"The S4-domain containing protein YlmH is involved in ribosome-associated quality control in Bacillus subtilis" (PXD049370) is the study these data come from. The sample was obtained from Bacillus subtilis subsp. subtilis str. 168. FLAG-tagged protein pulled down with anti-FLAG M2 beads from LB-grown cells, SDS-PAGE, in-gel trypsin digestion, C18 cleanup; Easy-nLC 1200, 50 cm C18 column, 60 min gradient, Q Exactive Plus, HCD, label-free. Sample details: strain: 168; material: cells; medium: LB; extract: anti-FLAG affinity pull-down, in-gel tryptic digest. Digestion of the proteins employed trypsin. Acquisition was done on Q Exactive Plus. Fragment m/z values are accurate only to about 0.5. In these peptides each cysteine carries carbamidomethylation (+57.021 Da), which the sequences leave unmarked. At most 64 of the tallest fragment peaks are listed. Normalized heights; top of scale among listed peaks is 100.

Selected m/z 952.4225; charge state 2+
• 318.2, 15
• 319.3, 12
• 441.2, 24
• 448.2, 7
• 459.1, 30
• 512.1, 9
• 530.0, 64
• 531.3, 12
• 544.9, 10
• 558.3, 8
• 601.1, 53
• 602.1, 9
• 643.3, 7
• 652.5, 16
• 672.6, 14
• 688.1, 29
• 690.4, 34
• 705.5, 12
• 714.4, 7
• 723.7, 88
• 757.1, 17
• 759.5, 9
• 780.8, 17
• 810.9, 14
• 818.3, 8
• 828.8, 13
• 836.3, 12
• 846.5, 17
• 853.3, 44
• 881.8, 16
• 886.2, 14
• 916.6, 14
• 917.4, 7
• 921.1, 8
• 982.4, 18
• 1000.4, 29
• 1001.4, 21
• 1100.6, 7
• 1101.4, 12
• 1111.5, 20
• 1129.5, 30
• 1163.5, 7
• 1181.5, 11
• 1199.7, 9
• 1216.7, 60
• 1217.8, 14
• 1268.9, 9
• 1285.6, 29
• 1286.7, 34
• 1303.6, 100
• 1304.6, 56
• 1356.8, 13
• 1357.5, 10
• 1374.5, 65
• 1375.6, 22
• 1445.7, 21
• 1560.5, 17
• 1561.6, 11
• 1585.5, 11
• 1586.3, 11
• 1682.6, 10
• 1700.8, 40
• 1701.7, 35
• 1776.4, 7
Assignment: [+27.9949]-LAMDAASSEFYNKEDGK (90%)
Elemental formula: C81H122N20O31S
Monoisotopic mass: 1902.8306 Da
Precursor error: -0.1 ppm
Explained intensity: 78%
Backbone bonds with an ion: 14 of 16
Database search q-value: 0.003
Source protein: Enolase (eno, P37869)
Peak labels:
- 448.2: y4
- 690.4: y6 +NK
- 853.3: y7 +Y
- 1000.4: y8 +F
- 1129.5: y9 +E
- 1216.7: y10 +S
- 1303.6: y11 +S
- 652.5: y11++
- 1374.5: y12 +A
- 1445.7: y13 +A
- 723.7: y13++
- 1560.5: y14 +D
- 780.8: y14++
- 846.5: y15++ +M
- 881.8: y16++ +A
- 459.1: b4
- 530.0: b5 +A
- 601.1: b6 +A
- 688.1: b7 +S
- 1585.5: b14
- 1700.8: b15 +D
- 558.3: y5-H2O
- 836.3: y7-NH3
- 982.4: y8-H2O
- 1111.5: y9-H2O
- 643.3: y11-H2O++
- 714.4: y13-H2O++
- 441.2: b4-H2O
- 512.1: b5-H2O
- 886.2: b9-H2O
- 1682.6: b15-H2O
- 602.1: b6 13C
- 1001.4: y8 13C
- 1217.8: y10 13C
- 1304.6: y11 13C
- 1375.6: y12 13C
- 1561.6: y14 13C
- 1586.3: b14 13C
- 1701.7: b15 13C